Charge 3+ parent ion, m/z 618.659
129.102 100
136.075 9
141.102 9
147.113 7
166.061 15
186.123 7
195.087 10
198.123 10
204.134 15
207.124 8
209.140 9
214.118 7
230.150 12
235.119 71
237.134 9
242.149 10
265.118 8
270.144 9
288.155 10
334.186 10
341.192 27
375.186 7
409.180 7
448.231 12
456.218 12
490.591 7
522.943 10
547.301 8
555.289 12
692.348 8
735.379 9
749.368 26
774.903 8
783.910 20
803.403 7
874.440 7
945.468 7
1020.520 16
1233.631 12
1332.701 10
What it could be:
1. TK(cm)PHVNVGTIGHVDHGK: 0.75
Measured neutral mass: 1852.955 Da
Ions assigned: 129.102 (y1-H2O), 147.113 (y1), 186.123 (y2-H2O), 204.134 (y2), 270.144 (b2-H2O), 288.155 (b2), 334.186 (internal PHV), 341.192 (y3), 375.186 (y7^2), 409.180 (internal GHVD), 448.231 (internal PHVN), 456.218 (y4), 490.591 (y14^3), 522.943 (y15^3), 547.301 (internal PHVNV), 555.289 (y5), 692.348 (y6), 735.379 (b6), 749.368 (y7), 774.903 (y15-H2O^2), 783.910 (y15^2), 874.440 (b8-NH3), 1020.520 (y10), 1233.631 (y12), 1332.701 (y13)

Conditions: The sample originates from Escherichia coli. Cleaved with trypsin. The measurements used Q Exactive as the mass spectrometer and HCD for fragmentation.